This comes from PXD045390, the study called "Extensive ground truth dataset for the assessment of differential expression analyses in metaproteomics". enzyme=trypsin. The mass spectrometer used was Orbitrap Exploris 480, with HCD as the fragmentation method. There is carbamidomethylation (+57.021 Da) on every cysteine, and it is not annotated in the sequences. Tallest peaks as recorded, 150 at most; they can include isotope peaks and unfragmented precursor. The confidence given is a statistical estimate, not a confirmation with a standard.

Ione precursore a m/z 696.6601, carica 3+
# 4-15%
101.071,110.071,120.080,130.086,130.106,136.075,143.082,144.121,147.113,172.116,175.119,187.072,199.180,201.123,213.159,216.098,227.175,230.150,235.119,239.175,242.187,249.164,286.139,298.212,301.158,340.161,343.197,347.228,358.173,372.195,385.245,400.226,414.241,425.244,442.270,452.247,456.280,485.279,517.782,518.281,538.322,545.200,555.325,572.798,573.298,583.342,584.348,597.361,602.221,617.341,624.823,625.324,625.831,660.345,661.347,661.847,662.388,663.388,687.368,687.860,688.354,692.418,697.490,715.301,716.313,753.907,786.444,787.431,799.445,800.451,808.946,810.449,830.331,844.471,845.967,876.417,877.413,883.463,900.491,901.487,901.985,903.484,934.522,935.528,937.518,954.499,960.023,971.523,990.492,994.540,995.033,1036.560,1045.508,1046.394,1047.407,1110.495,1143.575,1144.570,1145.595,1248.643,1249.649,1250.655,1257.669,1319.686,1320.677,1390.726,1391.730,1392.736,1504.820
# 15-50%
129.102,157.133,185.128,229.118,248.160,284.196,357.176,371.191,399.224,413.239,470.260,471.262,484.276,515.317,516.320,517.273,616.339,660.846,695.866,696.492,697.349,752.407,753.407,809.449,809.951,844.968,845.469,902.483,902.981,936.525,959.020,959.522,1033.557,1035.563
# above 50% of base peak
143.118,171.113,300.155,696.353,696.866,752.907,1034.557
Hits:
1. HDYEGLDTDAANGLVDNLR | strong, 90%
Formula: C87H134N26O34
Precursor mass error: +1.4 ppm
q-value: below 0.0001
Precursor neutral mass: 2086.958 Da
Peak assignments:
y1+ 175.119
y4+ 517.273
y5+ 616.339
y7+ 786.444
y8+ 900.491
y9+ 971.523
b4+ 545.200
b5+ 602.221
b6+ 715.301
b7+ 830.331
b9+ 1046.394
y5-NH3++ 300.155
y8-NH3+ 883.463
y9-NH3+ 954.499
H immonium 110.071
Y immonium 136.075
y4+ isotope 518.281
y5+ isotope 617.341
y8+ isotope 901.487
Apparently also in the isolation window: VALDAILAASQPHHFPAVTK (3+), giving y1+ 147.113, b2+ 171.113, y2+ 248.160, b3+ 284.196, y3+ 347.228, b4+ 399.224, b5+ 470.260, y5+ 515.317, b6+ 583.342, y6+ 662.388, y7+ 799.445, y9+ 1033.557, y11+ 1248.643, y12+ 1319.686, y13+ 1390.726